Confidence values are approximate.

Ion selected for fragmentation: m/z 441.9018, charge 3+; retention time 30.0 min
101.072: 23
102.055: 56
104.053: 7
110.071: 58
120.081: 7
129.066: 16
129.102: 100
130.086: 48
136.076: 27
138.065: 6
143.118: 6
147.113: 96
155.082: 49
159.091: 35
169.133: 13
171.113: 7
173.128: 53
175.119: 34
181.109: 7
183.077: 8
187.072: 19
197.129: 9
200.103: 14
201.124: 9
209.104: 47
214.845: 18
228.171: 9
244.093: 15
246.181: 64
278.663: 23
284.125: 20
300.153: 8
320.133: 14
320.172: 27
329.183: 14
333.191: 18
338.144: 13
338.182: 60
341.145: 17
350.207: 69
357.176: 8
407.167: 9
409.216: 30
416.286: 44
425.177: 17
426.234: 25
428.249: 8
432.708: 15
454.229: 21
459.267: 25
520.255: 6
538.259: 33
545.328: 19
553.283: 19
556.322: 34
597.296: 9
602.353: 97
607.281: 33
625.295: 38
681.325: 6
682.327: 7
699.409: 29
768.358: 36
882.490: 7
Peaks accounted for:
  147.113 y1
  246.181 y2
  416.286 y4
  545.328 y5
  602.353 y6
  699.409 y7
  350.207 y7^2
  201.124 b2
  338.182 b3
  409.216 b4
  538.259 b5
  625.295 b6
  129.102 y1-H2O
  130.086 y1-NH3
  228.171 y2-H2O
  553.283 y11-H2O^2
  320.172 b3-H2O
  520.255 b5-H2O
  607.281 b6-H2O
  173.128 a2
  597.296 a6
  143.118 int(GI-CO)
  155.082 int(PG)
  171.113 int(GI)
  181.109 int(HA-CO)
  187.072 int(GE)
  209.104 int(HA)
  244.093 int(GEG)
  284.125 int(PGE)
  300.153 int(EGI)
  320.133 int(HAE-H2O)
  338.144 int(HAE)
  341.145 int(PGEG)
  357.176 int(GEGI)
  425.177 int(HAES)
  454.229 int(PGEGI)
  102.055 E immonium
  110.071 H immonium
Peptide: SIHAESPGEGIVK, probability 99%
Modifications: none
Chemical formula: C57H94N16O20
Backbone bonds with an ion: 10 of 12
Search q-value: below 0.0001
Protein's organism: Dreissena polymorpha
Observed mass: 1322.684 Da
Order not fixed by the main ion series: S1-I2, G10-I11

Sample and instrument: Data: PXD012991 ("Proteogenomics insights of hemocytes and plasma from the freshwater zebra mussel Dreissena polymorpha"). Species of origin: Dreissena polymorpha. Cleaved with trypsin. Which instrument? Q Exactive.